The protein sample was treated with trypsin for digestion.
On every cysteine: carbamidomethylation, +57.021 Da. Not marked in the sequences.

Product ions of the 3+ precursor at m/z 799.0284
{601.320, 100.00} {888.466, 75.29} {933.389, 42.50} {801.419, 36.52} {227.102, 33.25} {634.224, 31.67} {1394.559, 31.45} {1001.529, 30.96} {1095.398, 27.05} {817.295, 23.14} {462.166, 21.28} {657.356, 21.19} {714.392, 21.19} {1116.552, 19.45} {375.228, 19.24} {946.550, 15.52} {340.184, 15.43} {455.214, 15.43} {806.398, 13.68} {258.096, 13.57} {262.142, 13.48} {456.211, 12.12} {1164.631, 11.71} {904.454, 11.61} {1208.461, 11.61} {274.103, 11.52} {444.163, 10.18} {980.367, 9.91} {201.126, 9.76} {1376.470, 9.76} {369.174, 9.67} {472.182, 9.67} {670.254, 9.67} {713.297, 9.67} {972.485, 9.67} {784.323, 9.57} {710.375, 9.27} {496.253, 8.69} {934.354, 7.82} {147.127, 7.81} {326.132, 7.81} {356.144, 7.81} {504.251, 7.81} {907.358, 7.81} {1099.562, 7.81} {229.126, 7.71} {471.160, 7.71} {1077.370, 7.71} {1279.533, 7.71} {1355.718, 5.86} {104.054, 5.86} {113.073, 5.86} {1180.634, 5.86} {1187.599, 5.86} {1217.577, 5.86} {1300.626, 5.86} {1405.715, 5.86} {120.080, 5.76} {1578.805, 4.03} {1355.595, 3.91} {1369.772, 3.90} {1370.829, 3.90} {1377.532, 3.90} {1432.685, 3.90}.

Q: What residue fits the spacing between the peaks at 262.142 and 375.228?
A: The peaks are 113.086 apart, matching leucine or isoleucine (L/I) with residue mass 113.084.

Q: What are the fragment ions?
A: imm(M) 104.054, int(PE) 227.102, y2+ 262.142, int(SAD) 274.103, int(PEE) 356.144, y3+ 375.228, b5-H2O+ 444.163, int(PEID) 455.214, b5+ 462.166, y5+ 601.320, b7-H2O+ 670.254, y6+ 714.392, b8+ 817.295, y8+ 888.466, b9+ 980.367, b10-H2O+ 1077.370, b10+ 1095.398, y10-NH3+ 1099.562, y11+ 1187.599, b11+ 1208.461, b12+ 1279.533, b13+ 1394.559, y14+ 1578.805

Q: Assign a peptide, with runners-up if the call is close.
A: GMSADPEEYDLADLSSLPEIDK [0.99]

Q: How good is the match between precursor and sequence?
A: Error -6.3 ppm vs. calculated m/z 799.0334.

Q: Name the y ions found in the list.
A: y2, y3, y5, y6, y8, y11 and y14.